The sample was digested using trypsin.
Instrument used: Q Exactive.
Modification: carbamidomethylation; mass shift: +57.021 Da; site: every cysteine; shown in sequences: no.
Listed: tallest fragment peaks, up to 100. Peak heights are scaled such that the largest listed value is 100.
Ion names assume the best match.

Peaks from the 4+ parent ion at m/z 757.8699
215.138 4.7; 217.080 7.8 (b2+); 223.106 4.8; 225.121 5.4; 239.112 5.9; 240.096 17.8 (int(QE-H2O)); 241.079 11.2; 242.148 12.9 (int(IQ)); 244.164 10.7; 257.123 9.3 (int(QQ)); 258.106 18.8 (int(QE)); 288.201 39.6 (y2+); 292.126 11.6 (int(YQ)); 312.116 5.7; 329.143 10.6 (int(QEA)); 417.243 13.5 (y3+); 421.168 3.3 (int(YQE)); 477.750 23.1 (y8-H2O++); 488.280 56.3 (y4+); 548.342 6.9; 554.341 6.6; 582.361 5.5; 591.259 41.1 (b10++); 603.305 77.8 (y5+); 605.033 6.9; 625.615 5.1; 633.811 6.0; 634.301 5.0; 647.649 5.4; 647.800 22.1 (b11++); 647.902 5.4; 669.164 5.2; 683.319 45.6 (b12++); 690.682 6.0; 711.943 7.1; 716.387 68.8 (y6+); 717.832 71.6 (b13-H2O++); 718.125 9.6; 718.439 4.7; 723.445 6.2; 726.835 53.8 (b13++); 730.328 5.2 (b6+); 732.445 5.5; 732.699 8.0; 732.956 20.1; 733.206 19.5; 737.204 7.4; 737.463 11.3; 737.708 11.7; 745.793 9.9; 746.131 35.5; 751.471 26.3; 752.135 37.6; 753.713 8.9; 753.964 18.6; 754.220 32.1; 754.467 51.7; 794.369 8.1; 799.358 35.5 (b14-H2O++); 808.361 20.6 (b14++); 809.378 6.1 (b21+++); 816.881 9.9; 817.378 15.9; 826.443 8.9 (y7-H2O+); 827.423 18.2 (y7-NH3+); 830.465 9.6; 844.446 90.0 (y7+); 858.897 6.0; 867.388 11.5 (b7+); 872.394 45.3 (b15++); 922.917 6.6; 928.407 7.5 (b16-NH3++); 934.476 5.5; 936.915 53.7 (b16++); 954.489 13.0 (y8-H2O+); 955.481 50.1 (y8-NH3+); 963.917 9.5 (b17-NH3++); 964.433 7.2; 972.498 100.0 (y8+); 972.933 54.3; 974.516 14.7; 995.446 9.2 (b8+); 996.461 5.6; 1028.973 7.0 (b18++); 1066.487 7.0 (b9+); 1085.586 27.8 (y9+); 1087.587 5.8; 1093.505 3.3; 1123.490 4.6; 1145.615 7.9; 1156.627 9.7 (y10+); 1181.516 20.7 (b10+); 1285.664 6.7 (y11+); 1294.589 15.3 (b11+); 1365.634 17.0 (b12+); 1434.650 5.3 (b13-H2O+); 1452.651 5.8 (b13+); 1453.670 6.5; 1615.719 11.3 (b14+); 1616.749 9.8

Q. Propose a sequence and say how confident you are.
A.
1. SELEDRHQADIASYQEAIQQLDAELR | almost certain, 99%

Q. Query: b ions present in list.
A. b2, b6, b7, b8, b9, b10, b11, b12, b13, b14, b15, b16, b18 and b21.

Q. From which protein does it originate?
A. Neurofilament heavy polypeptide (NEFH, A0A5F7ZGF5, Macaca mulatta), residues 347 to 372; number of other genes with the same peptide: 1.